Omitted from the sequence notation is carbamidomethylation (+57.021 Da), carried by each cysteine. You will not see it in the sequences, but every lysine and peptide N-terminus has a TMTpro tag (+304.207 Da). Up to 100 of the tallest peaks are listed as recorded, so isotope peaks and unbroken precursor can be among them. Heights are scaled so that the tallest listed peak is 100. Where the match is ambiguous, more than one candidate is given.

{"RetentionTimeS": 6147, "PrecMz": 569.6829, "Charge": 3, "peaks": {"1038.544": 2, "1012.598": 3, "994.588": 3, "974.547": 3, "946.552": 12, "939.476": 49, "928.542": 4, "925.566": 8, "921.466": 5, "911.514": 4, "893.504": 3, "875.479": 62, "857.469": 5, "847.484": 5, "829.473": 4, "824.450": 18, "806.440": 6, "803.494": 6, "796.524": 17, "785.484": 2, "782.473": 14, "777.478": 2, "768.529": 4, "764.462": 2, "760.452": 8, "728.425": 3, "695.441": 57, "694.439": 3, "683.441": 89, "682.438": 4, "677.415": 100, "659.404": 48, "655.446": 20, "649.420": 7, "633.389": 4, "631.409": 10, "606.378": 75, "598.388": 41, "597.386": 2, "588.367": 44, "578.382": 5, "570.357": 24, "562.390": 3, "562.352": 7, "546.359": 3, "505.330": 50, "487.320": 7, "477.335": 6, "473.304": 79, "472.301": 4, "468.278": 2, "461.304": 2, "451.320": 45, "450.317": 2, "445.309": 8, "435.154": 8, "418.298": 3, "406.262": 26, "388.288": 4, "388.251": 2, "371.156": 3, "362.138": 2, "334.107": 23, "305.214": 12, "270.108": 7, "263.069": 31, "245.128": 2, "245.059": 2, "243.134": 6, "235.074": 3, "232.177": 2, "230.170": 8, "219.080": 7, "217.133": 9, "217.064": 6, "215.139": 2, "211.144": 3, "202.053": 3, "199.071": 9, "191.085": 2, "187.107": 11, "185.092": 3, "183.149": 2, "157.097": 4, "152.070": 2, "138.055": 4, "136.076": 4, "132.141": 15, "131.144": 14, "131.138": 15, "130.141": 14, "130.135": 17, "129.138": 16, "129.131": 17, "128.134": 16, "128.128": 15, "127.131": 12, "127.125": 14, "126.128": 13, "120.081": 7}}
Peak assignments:
- 683.441: b4
- 473.304: b2
- 695.441: y3
- 451.320: y1
- 598.388: y2
- 655.446: a4
- 130.135: reporter
- 796.524: b5
- 129.131: reporter
- 129.138: reporter
- 128.134: reporter
- 132.141: reporter
- 131.138: reporter
- 128.128: reporter
- 130.141: reporter
- 131.144: reporter
- 782.473: y4
- 127.125: reporter
- 126.128: reporter
- 305.214: cleaved tag
- 127.131: reporter
- 925.566: b6
- 445.309: a2
- 120.081: imm(F)
- 911.514: y5
- 768.529: a5
- 994.588: b7-H2O
- 893.504: y5-H2O
- 1012.598: b7
- 764.462: y4-H2O
Putative peptide: PAPLLESPFK (secure)
Mods: only the fixed ones
Precursor mass error: +0.3 ppm
Bonds covered: 7 of 9
Precursor neutral mass: 1706.027 Da
Order not fixed by the main ion series: P1-A2, P3-L4

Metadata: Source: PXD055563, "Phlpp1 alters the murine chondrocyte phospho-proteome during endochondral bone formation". The sample derives from Mus musculus. The study asks whether the phosphatases Phlpp1 and Phlpp2 regulate endochondral ossification and how their loss changes chondrocyte signaling. Chondrocytes from wild type, Phlpp1-/-, Phlpp2-/- and Phlpp1/2 double knockout mice were profiled by TMTpro-multiplexed total and phospho-proteomics, alongside transcriptomics. Sample conditions: material: chondrocytes; extract: total protein (unenriched); fraction: 04. The enzyme used for digestion was trypsin. The instrument used was Orbitrap Fusion Lumos.